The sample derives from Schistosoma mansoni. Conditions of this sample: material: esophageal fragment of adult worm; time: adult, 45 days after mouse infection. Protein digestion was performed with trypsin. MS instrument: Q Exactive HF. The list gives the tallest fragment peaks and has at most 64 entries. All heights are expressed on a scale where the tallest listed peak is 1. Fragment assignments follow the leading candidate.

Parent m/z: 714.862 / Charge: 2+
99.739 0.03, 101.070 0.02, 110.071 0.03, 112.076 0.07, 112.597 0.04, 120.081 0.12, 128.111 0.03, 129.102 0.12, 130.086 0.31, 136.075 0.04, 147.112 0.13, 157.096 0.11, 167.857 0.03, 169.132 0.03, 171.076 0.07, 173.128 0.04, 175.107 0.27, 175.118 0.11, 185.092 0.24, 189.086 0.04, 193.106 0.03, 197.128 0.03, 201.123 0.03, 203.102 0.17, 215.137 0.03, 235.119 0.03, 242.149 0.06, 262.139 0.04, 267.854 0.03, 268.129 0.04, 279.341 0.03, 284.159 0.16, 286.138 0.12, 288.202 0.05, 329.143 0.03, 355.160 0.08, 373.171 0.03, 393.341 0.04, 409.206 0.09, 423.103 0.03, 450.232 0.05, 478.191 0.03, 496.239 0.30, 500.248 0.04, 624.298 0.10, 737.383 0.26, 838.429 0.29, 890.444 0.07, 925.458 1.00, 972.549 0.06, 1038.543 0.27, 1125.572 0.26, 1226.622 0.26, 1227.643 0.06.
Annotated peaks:
- 147.112: y(1)
- 262.139: y(2)
- 409.206: y(3)
- 496.239: y(4)
- 624.298: y(5)
- 737.383: y(6)
- 838.429: y(7)
- 925.458: y(8)
- 1038.543: y(9)
- 1125.572: y(10)
- 1226.622: y(11)
- 203.102: b(2)
- 129.102: y(1)-18
- 130.086: y(1)-17
- 185.092: b(2)-18
- 286.138: b(3)-18
- 373.171: b(4)-18
- 175.107: a(2)
- 171.076: int TS-18
- 173.128: int SL-28
- 189.086: int TS
- 197.128: int TL-18
- 201.123: int SL
- 215.137: int TL
- 242.149: int LQ
- 478.191: int QSFD
- 101.070: Imm-Q
- 120.081: Imm-F
First choice: TTTSLSTLQSFDK
Conf.: 0.99
Other possibilities: nothing close
Mods: none
Calculated monoisotopic mass: 1427.7144 Da
Bond coverage: 11 of 12
From protein: Laminin subunit alpha-1 (A0A5K4FDV5)
Position in protein: 2103-2115
Measured neutral mass: 1427.709 Da
Residues the ladder does not order: none